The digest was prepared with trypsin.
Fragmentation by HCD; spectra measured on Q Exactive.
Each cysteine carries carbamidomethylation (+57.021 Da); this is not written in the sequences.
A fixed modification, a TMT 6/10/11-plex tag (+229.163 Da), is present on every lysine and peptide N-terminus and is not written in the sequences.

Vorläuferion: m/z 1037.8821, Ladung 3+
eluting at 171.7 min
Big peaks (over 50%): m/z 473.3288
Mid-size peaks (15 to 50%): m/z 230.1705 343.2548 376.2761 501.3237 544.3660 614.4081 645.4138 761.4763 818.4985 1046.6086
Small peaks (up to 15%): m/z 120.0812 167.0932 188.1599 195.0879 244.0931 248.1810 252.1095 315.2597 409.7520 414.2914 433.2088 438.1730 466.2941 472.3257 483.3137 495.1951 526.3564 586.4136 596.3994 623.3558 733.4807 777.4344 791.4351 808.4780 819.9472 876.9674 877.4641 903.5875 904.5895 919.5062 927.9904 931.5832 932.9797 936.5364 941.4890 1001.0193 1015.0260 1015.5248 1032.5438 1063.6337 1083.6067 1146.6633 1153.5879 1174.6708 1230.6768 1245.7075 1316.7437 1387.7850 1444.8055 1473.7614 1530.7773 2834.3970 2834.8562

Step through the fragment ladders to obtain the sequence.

The precursor, m/z 1037.8821 with charge state 3+, has neutral mass 3110.624 Da.

y series, read from the C-terminus, starting from water plus a proton (19.018):
y1 376.2761: +357.2583 = K(+229.16)
y2 473.3288: +97.0527 = P
y3 544.3660: +71.0372 = A
y4 645.4138: +101.0478 = T
y5 808.4780: +163.0642 = Y
y6 936.5364: +128.0584 = Q
y7 1083.6067: +147.0703 = F
y8 1230.6768: +147.0701 = F
y10 1473.7614: +243.0846 = perhaps D + Q, or E + N, or G + W (order unknown)
y11 1530.7773: +57.0159 = G
The gap from the last y ion to the whole peptide (MH+) is 1580.85, which corresponds to a gap, left open

b ladder (N-terminus first), start = proton (1.007):
b1 343.2548: +342.2475 = L/I with the terminal +229.16
b2 414.2914: +71.0366 = A
b3 501.3237: +87.0323 = S
b4 614.4081: +113.0844 = L/I
b5 761.4763: +147.0682 = F
b6 818.4985: +57.0222 = G
b7 931.5832: +113.0847 = L/I
b8 1046.6086: +115.0254 = D
b9 1174.6708: +128.0622 = Q
b10 1245.7075: +71.0367 = A
b11 1316.7437: +71.0362 = A
b12 1387.7850: +71.0413 = A
b13 1444.8055: +57.0205 = G

Given the precursor mass, the b ion at 1444.8055 and the y ion at 1530.7773 break bonds that are 137.06 apart: H

The steps fix LASLFGLDQAAAGHG{243.0846}FFQYTAPK, where a mass stands for residues that they leave open. Each L may be isoleucine.

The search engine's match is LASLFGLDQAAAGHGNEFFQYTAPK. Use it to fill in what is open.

- NE: calculated 243.086, observed 243.0846
The peptide's calculated mass is 3110.623 Da.

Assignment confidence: almost certain
Fragment annotation: 120.0812 -> immonium F | 167.0932 -> int. GH-28 | 195.0879 -> int. GH | 230.1705 -> tag ion | 244.0931 -> int. DQ | 252.1095 -> int. GHG | 315.2597 -> a1 | 343.2548 -> b1 | 376.2761 -> y1 | 414.2914 -> b2 | 433.2088 -> int. FGLD | 438.1730 -> int. HGNE | 473.3288 -> y2 | 483.3137 -> b3-18 | 501.3237 -> b3 | 526.3564 -> y3-18 | 544.3660 -> y3 | 586.4136 -> a4 | 596.3994 -> b4-18 | 614.4081 -> b4 | 645.4138 -> y4 | 733.4807 -> a5 | 761.4763 -> b5 | 791.4351 -> b14^2+ | 808.4780 -> y5 | 818.4985 -> b6 | 819.9472 -> b15^2+ | 876.9674 -> b16^2+ | 877.4641 -> b16^2+ 13C | 903.5875 -> a7 | 904.5895 -> a7 13C | 919.5062 -> y6-17 | 931.5832 -> b7 | 932.9797 -> b17-17^2+ | 936.5364 -> y6 | 941.4890 -> b17^2+ | 1015.0260 -> b18^2+ | 1015.5248 -> b18^2+ 13C | 1046.6086 -> b8 | 1083.6067 -> y7 | 1174.6708 -> b9 | 1230.6768 -> y8 | 1245.7075 -> b10 | 1316.7437 -> b11 | 1387.7850 -> b12 | 1444.8055 -> b13 | 1473.7614 -> y10 | 1530.7773 -> y11